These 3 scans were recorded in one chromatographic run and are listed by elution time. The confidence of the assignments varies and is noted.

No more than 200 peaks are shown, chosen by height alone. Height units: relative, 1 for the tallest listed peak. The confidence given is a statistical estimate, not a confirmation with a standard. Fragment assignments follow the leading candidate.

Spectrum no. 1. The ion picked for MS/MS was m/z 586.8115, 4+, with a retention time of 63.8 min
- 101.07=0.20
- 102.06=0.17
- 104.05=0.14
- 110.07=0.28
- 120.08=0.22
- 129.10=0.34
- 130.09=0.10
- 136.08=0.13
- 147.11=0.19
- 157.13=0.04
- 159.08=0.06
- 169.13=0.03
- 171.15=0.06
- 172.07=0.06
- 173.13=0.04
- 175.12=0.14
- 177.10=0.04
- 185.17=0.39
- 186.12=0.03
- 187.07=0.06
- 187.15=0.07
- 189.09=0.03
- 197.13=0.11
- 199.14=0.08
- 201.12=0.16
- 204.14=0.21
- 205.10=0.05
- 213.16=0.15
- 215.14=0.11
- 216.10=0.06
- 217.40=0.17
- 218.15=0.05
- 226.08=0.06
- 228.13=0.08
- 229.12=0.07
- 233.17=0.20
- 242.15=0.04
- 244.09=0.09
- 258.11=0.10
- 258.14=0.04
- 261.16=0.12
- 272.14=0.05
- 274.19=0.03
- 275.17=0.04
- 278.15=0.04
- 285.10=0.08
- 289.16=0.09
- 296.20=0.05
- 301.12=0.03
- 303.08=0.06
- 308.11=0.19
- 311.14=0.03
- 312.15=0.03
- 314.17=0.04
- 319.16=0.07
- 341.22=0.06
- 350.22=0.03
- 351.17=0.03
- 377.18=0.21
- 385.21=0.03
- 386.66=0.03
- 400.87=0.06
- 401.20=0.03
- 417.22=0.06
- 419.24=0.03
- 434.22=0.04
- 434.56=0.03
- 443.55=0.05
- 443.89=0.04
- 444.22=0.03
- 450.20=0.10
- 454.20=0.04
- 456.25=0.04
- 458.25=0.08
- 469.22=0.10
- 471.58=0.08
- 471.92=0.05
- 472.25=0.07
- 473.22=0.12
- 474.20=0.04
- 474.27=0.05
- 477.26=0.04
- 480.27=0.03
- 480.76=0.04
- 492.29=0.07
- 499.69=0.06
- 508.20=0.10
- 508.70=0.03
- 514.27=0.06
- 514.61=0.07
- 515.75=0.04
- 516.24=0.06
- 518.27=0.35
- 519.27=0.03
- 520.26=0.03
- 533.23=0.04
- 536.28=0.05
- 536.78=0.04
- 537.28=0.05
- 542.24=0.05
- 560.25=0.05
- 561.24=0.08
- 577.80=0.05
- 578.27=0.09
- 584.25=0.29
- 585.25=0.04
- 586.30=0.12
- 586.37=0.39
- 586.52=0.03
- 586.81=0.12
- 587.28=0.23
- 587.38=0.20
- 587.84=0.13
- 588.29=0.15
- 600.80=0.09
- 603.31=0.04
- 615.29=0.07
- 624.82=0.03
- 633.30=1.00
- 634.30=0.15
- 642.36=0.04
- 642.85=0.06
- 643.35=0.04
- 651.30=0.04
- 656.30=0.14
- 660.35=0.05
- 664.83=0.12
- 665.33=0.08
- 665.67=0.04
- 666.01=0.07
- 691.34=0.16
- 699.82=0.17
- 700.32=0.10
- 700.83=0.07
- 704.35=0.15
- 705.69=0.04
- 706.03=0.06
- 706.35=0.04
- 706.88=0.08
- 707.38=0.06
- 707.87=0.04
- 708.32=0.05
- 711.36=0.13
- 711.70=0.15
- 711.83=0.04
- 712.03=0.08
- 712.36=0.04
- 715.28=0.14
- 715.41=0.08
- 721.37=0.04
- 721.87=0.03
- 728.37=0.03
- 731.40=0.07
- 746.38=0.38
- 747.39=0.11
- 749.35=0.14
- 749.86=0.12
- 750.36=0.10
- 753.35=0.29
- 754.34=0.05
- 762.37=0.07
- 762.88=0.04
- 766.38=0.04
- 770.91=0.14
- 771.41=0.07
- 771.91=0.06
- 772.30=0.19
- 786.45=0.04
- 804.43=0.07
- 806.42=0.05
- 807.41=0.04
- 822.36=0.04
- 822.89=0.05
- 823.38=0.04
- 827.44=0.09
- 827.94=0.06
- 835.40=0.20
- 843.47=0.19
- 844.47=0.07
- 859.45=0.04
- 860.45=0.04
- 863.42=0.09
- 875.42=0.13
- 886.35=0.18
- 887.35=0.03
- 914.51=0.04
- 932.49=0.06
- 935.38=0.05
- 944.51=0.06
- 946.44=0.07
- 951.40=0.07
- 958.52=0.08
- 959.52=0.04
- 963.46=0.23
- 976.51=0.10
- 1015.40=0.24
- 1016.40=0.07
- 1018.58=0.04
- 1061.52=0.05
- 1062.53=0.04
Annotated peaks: 101.07 = immonium Q; 102.06 = immonium E; 104.05 = immonium M; 110.07 = immonium H; 129.10 = y1-H2O; 130.09 = y1-NH3; 147.11 = y1; 185.17 = a2; 186.12 = y2-H2O; 204.14 = y2; 213.16 = b2; 319.16 = y3; 350.22 = b3; 419.24 = b4-H2O; 450.20 = y4; 471.58 = b12+++; 471.92 = b12+++ isotope; 472.25 = b12+++ 2nd isotope; 480.27 = int. VHSR; 514.27 = b13+++; 514.61 = b13+++ isotope; 561.24 = y5-NH3; 578.27 = y5; 586.81 = parent++++; 642.36 = b11++; 665.67 = y17+++; 666.01 = y17+++ isotope; 691.34 = y6; 706.88 = b12++; 707.38 = b12++ isotope; 711.36 = y18+++; 762.37 = y13-H2O++; 762.88 = y13-H2O++ isotope; 770.91 = b13++; 771.41 = b13++ isotope; 771.91 = b13++ 2nd isotope; 786.45 = b7-NH3; 804.43 = y7; 827.44 = b14++; 827.94 = b14++ isotope; 932.49 = y8; 1018.58 = b9; 1061.52 = y9
Putative peptide: LVHSRPLSQHQEQIIQMN(+0.98)GK
Assignment confidence: 0.90

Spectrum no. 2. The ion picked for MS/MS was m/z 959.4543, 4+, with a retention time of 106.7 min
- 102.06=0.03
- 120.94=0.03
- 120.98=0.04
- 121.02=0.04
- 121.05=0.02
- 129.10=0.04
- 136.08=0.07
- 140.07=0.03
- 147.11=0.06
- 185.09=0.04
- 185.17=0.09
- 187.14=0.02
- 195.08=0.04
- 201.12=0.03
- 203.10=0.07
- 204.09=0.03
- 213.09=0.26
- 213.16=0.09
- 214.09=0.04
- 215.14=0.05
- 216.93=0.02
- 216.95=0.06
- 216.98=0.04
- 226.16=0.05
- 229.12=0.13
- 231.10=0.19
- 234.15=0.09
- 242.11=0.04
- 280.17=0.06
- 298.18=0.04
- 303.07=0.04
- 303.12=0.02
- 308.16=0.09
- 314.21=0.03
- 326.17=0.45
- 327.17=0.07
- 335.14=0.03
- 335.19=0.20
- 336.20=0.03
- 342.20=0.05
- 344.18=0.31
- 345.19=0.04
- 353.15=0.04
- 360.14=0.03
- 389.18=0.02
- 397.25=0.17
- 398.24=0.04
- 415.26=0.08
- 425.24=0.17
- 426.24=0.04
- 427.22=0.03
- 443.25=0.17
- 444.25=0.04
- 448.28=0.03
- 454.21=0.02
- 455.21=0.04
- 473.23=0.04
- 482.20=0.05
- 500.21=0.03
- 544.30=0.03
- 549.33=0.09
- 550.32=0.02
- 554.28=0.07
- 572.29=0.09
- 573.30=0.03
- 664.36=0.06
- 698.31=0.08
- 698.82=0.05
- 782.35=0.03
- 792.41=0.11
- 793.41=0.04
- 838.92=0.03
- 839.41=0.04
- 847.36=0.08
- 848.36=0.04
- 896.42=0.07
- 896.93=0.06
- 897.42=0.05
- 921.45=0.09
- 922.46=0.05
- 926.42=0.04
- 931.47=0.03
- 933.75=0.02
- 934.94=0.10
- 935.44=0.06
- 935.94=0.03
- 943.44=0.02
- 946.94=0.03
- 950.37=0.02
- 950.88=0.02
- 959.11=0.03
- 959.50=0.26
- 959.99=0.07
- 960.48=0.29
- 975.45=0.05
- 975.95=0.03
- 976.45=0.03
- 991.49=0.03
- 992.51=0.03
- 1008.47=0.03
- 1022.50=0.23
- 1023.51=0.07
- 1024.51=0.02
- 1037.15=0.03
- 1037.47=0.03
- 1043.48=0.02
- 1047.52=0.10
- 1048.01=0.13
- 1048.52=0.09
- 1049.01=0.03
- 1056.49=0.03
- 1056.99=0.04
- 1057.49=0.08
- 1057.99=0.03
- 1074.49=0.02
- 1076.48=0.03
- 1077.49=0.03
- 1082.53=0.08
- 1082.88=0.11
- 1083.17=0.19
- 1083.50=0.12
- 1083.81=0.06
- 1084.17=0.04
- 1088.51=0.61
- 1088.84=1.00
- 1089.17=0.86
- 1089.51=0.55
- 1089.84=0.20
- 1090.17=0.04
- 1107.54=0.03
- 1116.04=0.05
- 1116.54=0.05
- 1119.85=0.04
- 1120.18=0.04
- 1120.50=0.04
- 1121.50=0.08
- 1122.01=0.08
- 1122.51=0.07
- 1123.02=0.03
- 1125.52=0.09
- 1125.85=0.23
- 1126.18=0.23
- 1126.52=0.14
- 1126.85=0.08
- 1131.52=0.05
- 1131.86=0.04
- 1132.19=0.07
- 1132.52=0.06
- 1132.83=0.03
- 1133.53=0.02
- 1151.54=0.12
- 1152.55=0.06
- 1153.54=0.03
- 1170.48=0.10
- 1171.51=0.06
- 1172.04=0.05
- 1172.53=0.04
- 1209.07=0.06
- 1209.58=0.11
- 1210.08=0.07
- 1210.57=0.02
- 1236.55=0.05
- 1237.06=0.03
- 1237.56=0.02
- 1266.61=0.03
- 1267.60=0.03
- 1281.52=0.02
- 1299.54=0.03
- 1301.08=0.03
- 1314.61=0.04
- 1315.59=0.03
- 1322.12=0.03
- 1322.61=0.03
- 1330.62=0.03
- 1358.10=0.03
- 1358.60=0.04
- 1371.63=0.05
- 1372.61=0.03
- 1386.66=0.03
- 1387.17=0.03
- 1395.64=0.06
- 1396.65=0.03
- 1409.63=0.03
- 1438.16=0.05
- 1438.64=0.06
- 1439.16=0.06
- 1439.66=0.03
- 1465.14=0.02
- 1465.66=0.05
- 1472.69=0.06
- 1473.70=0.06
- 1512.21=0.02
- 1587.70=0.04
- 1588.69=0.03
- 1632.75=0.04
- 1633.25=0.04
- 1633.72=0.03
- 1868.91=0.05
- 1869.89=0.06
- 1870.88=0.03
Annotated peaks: 102.06 = a1; 129.10 = y1-H2O; 136.08 = immonium Y; 147.11 = y1; 185.17 = int. LV-CO; 187.14 = int. TL-CO; 201.12 = int. VE-CO; 203.10 = a2; 213.09 = b2-H2O; 213.16 = int. LV; 214.09 = b2-H2O isotope; 215.14 = int. TL; 226.16 = int. PK; 229.12 = int. VE; 231.10 = b2; 234.15 = y2; 242.11 = int. PGS; 314.21 = int. TLV; 326.17 = b3-H2O; 327.17 = b3-H2O isotope; 335.19 = y3; 336.20 = y3 isotope; 342.20 = int. LVE; 344.18 = b3; 345.19 = b3 isotope; 360.14 = int. ETE; 389.18 = int. PGSF; 415.26 = a4; 425.24 = b4-H2O; 426.24 = b4-H2O isotope; 443.25 = b4; 444.25 = b4 isotope; 448.28 = y4; 544.30 = a5; 549.33 = y5; 554.28 = b5-H2O; 572.29 = b5; 573.30 = b5 isotope; 664.36 = y6; 792.41 = y7; 793.41 = y7 isotope; 921.45 = y8; 922.46 = y8 isotope; 926.42 = y17-NH3++; 934.94 = y17++; 935.44 = y17++ isotope; 935.94 = y17++ 2nd isotope; 975.45 = b18-NH3++; 1022.50 = y9; 1023.51 = y9 isotope; 1024.51 = y9 2nd isotope; 1037.15 = y28+++; 1037.47 = y28+++ isotope; 1047.52 = y19++; 1088.51 = y30+++; 1088.84 = y30+++ isotope; 1089.17 = y30+++ 2nd isotope; 1089.51 = y30+++ 3rd isotope; 1107.54 = y20-NH3++; 1116.04 = y20++; 1116.54 = y20++ isotope; 1131.52 = y31+++; 1131.86 = y31+++ isotope; 1132.19 = y31+++ 2nd isotope; 1132.52 = y31+++ 3rd isotope; 1133.53 = y10-H2O; 1151.54 = y10; 1152.55 = y10 isotope; 1172.04 = y21-NH3++; 1209.07 = y22++; 1209.58 = y22++ isotope; 1210.08 = y22++ 2nd isotope; 1314.61 = y11; 1322.12 = y24-NH3++; 1330.62 = y24++; 1371.63 = y12; 1438.16 = y26++; 1472.69 = y13; 1473.70 = y13 isotope; 1587.70 = y14; 1588.69 = y14 isotope
Putative peptide: ETLVEPGSFSQQN(+0.98)GEHPKPALDTGYETEQDTITSK
Assignment confidence: 0.80

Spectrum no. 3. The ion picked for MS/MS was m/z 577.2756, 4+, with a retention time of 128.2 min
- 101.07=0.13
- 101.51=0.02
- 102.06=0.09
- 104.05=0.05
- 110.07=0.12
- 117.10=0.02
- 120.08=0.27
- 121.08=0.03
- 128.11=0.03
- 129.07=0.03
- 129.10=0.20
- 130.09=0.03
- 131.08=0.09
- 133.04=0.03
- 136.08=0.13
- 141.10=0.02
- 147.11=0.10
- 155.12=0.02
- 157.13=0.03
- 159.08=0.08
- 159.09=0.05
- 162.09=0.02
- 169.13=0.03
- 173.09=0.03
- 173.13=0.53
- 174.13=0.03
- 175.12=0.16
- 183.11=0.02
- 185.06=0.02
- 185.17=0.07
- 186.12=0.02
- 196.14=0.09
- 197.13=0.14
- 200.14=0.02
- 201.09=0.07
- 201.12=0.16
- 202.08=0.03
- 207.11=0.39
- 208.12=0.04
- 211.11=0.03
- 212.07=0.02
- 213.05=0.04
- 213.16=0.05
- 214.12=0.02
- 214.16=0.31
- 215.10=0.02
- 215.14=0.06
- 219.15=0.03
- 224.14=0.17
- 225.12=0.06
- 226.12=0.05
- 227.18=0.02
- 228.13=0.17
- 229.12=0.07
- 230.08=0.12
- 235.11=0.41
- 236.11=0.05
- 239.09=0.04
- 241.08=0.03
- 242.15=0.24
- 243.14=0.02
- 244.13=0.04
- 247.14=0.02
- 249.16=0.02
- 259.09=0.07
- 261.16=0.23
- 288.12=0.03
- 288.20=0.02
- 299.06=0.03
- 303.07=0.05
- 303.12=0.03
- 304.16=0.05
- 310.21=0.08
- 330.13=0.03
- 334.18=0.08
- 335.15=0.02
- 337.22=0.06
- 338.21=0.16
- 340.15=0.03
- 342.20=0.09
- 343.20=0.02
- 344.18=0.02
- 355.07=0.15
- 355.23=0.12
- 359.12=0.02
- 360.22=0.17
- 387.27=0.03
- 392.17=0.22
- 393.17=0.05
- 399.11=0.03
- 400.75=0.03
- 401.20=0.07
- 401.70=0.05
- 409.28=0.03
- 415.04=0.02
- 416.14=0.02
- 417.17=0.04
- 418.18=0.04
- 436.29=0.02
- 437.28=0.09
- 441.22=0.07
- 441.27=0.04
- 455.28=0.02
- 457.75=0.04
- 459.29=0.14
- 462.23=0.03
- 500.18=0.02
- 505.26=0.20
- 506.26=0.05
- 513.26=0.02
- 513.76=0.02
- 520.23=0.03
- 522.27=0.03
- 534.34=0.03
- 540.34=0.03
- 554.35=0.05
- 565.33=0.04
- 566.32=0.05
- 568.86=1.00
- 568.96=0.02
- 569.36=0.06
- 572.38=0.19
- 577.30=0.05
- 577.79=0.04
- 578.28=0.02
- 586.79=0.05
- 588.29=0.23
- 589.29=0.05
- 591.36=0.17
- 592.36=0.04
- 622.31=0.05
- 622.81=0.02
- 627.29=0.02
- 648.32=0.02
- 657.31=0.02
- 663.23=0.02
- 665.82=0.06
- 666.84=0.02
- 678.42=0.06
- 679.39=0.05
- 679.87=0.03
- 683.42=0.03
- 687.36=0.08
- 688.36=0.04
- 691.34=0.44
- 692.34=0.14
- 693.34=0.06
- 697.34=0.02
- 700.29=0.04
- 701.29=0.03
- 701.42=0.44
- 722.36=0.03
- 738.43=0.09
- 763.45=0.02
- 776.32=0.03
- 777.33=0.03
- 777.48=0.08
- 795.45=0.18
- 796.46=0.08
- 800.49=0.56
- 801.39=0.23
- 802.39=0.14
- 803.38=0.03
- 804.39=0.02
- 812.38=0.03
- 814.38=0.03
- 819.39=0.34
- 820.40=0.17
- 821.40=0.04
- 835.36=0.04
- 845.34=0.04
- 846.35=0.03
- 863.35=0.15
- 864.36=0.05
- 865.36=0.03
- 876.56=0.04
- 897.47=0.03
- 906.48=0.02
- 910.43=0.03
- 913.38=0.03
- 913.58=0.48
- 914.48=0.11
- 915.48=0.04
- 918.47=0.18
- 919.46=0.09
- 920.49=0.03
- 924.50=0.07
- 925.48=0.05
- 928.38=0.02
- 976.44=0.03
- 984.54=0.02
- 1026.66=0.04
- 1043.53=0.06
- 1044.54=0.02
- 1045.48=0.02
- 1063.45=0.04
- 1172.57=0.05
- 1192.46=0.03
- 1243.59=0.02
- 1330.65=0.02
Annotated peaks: 102.06 = immonium E; 104.05 = immonium M; 110.07 = immonium H; 120.08 = immonium F; 121.08 = immonium F isotope; 136.08 = immonium Y; 173.13 = a2; 174.13 = a2 isotope; 175.12 = y1; 183.11 = b2-H2O; 201.12 = b2; 288.12 = int. SAE; 304.16 = y2; 330.13 = int. AEE; 340.15 = int. MAH; 344.18 = y5++; 401.20 = y6++; 401.70 = y6++ isotope; 441.22 = y3; 457.75 = y7++; 513.26 = y8-H2O++; 522.27 = y8++; 586.79 = y9++; 588.29 = y4; 589.29 = y4 isotope; 622.31 = y10++; 622.81 = y10++ isotope; 657.31 = y11-NH3++; 665.82 = y11++; 687.36 = y5; 688.36 = y5 isotope; 700.29 = b7; 722.36 = y12++; 801.39 = y6; 835.36 = a8; 845.34 = b8-H2O; 863.35 = b8; 864.36 = b8 isotope; 865.36 = b8 2nd isotope; 897.47 = y7-NH3; 914.48 = y7; 915.48 = y7 isotope; 976.44 = b9; 1043.53 = y8; 1045.48 = b10-H2O; 1172.57 = y9; 1243.59 = y10; 1330.65 = y11
Putative peptide: TVMAHGCYLSAEELNVFHER
Assignment confidence: 0.99

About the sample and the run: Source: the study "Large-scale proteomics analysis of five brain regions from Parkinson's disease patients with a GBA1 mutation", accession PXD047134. The biological material was derived from Homo sapiens. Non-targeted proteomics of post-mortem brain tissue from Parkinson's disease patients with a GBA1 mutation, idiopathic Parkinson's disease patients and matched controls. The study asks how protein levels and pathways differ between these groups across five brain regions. Tissue lysed in 5% SDS, S-Trap digestion with trypsin, nanoUPLC C18 (T3 HSS) 150 min gradient, Q Exactive HFX, data-dependent acquisition Top20. Conditions of this sample: material: brain tissue; clinical group: idiopathic Parkinson's disease. The peptides result from digestion with trypsin. The fragmentation method was HCD.